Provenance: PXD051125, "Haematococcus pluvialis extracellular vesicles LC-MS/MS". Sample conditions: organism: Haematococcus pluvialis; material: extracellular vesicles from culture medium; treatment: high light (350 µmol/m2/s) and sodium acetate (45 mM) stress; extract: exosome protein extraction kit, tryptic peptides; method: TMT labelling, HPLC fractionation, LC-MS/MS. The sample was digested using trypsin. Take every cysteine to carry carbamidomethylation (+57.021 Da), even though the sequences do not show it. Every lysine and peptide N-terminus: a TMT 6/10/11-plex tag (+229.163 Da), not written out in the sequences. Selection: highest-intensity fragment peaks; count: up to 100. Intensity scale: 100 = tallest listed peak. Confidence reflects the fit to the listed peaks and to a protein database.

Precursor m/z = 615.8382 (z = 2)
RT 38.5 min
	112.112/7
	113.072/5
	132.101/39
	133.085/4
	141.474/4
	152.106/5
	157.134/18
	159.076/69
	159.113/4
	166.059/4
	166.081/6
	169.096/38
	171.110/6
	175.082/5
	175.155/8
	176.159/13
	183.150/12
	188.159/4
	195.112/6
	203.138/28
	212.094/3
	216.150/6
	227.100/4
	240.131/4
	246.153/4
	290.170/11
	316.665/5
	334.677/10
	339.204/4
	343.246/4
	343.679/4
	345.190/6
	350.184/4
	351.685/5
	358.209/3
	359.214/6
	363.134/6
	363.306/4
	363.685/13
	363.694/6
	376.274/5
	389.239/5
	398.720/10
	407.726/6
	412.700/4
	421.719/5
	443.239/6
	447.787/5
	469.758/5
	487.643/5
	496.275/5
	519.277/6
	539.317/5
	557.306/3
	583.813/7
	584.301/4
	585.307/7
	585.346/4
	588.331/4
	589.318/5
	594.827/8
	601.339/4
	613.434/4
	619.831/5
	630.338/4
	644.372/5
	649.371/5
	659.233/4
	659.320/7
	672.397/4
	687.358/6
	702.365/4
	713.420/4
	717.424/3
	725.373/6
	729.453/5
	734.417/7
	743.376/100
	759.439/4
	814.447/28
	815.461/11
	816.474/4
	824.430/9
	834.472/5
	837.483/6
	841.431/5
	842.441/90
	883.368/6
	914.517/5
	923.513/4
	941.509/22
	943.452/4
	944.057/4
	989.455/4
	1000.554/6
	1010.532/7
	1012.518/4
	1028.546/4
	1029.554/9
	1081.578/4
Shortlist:
1) EPETGVVSAL, high, 99%
Chemical formula: C51[13C]4H92N11[15N]O19; Mass error: -7.1 ppm; Bond coverage: 7 of 9; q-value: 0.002; Precursor neutral mass: 1229.662 Da; Specificity: one end was not made by the enzyme; Stretches of unproven order: P2-E3, T4-G5
Ion assignments: 132.101 -> y1 | 203.138 -> y2 | 290.170 -> y3 | 359.214 -> b1 | 389.239 -> y4 | 557.306 -> a3 | 585.307 -> b3 | 725.373 -> b5-H2O | 743.376 -> b5 | 814.447 -> a6 | 824.430 -> b6-H2O | 842.441 -> b6 | 923.513 -> b7-H2O | 941.509 -> b7 | 1000.554 -> a8 | 1010.532 -> b8-H2O | 1028.546 -> b8 | 1081.578 -> b9-H2O